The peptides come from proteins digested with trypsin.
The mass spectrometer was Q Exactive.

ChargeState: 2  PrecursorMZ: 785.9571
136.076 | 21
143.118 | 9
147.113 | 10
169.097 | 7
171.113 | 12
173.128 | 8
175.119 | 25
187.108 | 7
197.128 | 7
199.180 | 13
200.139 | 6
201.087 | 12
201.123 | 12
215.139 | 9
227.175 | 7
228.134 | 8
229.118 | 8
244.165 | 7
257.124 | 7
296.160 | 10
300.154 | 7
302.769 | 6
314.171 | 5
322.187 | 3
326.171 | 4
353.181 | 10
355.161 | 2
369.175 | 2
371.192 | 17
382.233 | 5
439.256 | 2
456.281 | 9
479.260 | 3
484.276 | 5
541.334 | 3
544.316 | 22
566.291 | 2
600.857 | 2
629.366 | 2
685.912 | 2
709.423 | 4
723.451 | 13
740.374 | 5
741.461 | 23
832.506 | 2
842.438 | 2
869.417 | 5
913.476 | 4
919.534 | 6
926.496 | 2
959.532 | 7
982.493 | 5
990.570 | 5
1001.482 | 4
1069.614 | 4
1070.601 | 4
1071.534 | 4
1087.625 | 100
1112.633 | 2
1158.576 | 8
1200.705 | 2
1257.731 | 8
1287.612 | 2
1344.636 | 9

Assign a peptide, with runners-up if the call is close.
EALGLPASTAFRLPK (fairly high)

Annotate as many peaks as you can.
143.118 int. LG-28, 147.113 y_1, 169.097 int. PA, 171.113 int. LG, 201.087 b_2, 244.165 y_2, 296.160 b_3-18, 314.171 b_3, 353.181 b_4-18, 371.192 b_4, 456.281 a_5, 484.276 b_5, 544.316 y_10^2+, 600.857 y_11^2+, 629.366 y_12^2+, 685.912 y_13^2+, 832.506 y_7, 919.534 y_8, 990.570 y_9, 1069.614 y_10-18, 1070.601 y_10-17, 1087.625 y_10, 1200.705 y_11, 1257.731 y_12

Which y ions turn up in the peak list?
y1, y2, y7, y8, y9, y10, y11, y12 and y13.

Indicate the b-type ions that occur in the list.
b2, b3, b4 and b5.